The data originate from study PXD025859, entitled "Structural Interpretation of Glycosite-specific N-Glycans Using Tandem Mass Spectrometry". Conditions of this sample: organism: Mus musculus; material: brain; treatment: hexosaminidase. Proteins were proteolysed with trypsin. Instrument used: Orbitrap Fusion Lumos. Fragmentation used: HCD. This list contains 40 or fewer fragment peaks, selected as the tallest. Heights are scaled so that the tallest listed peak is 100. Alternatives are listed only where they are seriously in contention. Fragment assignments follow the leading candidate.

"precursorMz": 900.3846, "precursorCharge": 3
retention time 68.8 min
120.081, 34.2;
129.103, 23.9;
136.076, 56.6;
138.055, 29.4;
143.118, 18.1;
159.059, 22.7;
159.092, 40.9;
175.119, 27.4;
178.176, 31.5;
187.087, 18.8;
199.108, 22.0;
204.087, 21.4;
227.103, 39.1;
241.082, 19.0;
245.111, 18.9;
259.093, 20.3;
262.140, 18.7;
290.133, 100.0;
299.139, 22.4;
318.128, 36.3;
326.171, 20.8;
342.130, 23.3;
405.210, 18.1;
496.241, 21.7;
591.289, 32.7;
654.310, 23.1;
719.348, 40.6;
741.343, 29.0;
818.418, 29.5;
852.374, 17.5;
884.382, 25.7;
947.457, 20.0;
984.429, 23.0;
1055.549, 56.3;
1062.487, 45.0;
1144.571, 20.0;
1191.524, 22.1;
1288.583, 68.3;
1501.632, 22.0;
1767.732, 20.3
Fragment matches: 175.119 (y1 +R), 405.210 (y3 +TE), 591.289 (y4 +W), 719.348 (y5 +Q), 818.418 (y6 +V), 947.457 (y7 +E), 1062.487 (y8 +D), 1191.524 (y9 +E), 1288.583 (y10 +P), 299.139 (a2), 326.171 (int PEV), 342.130 (int PED), 136.076 (imm. Y), 159.092 (imm. W)
Leading candidate: YYPEVNEEEEEPEDEVQWTER (prob. 90%)
Molecular formula: C117H163N27O47 | Share of listed intensity explained: 39% | Order not shown by the fragments: Y1-E11, T19-E20